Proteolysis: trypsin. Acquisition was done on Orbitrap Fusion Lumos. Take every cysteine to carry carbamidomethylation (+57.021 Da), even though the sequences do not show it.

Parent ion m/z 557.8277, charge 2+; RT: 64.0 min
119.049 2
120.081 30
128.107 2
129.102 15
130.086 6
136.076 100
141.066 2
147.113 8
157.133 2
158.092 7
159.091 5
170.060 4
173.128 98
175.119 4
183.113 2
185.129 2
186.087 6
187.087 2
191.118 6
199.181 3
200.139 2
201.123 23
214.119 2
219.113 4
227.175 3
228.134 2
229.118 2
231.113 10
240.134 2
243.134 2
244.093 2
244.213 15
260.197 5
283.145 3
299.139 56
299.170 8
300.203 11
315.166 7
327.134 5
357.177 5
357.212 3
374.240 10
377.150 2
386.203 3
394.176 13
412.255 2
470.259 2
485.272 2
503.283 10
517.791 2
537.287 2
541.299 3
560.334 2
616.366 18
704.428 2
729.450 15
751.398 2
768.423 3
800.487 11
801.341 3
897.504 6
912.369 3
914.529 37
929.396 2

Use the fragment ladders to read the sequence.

The precursor sits at m/z 557.8277 with charge 2+, so the neutral mass is 1113.641 Da.

Beginning at water plus a proton (19.018), read the y ions from the C-terminus:
y1 147.113: +128.095 = K
y2 260.197: +113.084 = L/I
y3 374.240: +114.043 = N
y4 503.283: +129.043 = E
y5 616.366: +113.083 = L/I
y6 729.450: +113.084 = L/I
y7 800.487: +71.037 = A
y8 914.529: +114.042 = N
Whole peptide (MH+) minus the last y ion: 200.12 = possibly L/I + S, or T + V (order not shown)

Start at 1.007 (a proton) and follow the b series from the N-terminus:
b2 201.123: +200.116 = possibly L/I + S, or T + V (order not shown)
b3 315.166: +114.043 = N
b4 386.203: +71.037 = A

From these steps alone: (200.116 Da)NALLENLK. Any L could be I.

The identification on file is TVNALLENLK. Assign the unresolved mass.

TV weighs 200.116, for the gap of 200.116.
Its calculated mass is 1113.639 Da, and the precursor gives 1113.641.

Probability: 99%
Fragment assignments: y1 = 147.113; y2 = 260.197; y3 = 374.240; y4 = 503.283; y5 = 616.366; y6 = 729.450; y7 = 800.487; y8 = 914.529; b2 = 201.123; b3 = 315.166; b4 = 386.203; y1-18 = 129.102; y1-17 = 130.086; y3-17 = 357.212; y4-18 = 485.272; y8-17 = 897.504; b2-18 = 183.113; a2 = 173.128; internal AL-28 = 157.133; internal NA-28 = 158.092; internal AL = 185.129; internal NA = 186.087; internal LL-28 = 199.181; internal NL-28 = 200.139; internal VN = 214.119; internal LL = 227.175; internal NL = 228.134; internal LE = 243.134; internal EN = 244.093; internal NAL = 299.170; internal LEN = 357.177; internal NALL = 412.255; internal LLEN = 470.259